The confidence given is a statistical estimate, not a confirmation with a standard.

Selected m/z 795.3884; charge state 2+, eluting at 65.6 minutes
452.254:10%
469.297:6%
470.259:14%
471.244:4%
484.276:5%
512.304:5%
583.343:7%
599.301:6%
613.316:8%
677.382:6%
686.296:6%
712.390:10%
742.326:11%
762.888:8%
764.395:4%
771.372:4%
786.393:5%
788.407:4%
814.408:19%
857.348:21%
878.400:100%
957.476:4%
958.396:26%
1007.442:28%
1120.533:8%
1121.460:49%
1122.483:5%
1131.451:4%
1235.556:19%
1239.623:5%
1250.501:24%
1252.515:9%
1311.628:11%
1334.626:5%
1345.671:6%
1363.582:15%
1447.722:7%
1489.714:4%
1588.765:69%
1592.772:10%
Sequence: AALVDLEPGTM[+15.9949]DSVR
Conf.: very low
Other candidates: AALVDLEP[+15.9949]GTMDSVR [very low]
Too few site-determining ions to place the modification firmly.
Explained peaks, taking the likeliest candidate: b5-H2O (452.254) | b5 (470.259) | b6 (583.343) | b7 (712.390) | precursor-H2O^2+ (786.393) | y8-CH4SO (814.408) | y8 (878.400) | y9 (1007.442) | y10 (1120.533) | y11 (1235.556) | y12 (1334.626) | y13 (1447.722)

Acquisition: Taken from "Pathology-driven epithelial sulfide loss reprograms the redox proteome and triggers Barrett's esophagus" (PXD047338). Sample source (organism): Homo sapiens. Sample details: material: esophageal biopsy. Cleaved with trypsin. MS/MS acquired on timsTOF Pro 2.